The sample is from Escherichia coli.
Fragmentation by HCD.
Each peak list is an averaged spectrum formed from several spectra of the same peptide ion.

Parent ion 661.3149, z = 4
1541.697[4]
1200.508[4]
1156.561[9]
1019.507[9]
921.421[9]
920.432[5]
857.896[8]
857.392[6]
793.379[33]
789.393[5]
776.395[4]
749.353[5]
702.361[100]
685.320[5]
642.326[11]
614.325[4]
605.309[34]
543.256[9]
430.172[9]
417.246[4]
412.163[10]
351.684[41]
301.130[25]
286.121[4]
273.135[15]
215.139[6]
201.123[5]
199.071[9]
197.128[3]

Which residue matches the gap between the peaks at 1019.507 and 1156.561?
Observed difference: 137.054. Matching residue: histidine (H). Residue mass: 137.059.

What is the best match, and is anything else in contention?
HYEIVFMVHPDQ(+0.98)SEQVPGMIER
Chance of being right: 90%
Other contenders: HYEIVFMVHPDQSEQ(+0.98)VPGMIER, 5%
The doubt is over which residue is modified.

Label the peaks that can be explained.
| m/z | ion |
|---|---|
| 417.246 | y3 |
| 605.309 | y5 |
| 702.361 | y6 |
| 351.684 | y6++ |
| 301.130 | b2 |
| 430.172 | b3 |
| 543.256 | b4 |
| 642.326 | b5 |
| 789.393 | b6 |
| 920.432 | b7 |
| 1019.507 | b8 |
| 1156.561 | b9 |
| 749.353 | b12++ |
| 921.421 | b15++ |
| 412.163 | b3-H2O |
| 273.135 | a2 |
| 614.325 | a5 |
| 197.128 | VP internal |
| 286.121 | PGM internal |

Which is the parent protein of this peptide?
Small ribosomal subunit protein bS6 (rpsF, P02358), residues 3 to 24.

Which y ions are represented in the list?
y3, y5 and y6.

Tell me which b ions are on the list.
b2, b3, b4, b5, b6, b7, b8, b9, b12 and b15.

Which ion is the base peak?
The m/z 702.361 peak is y6, meaning the last 6 residues (PGMIER), charge 1+.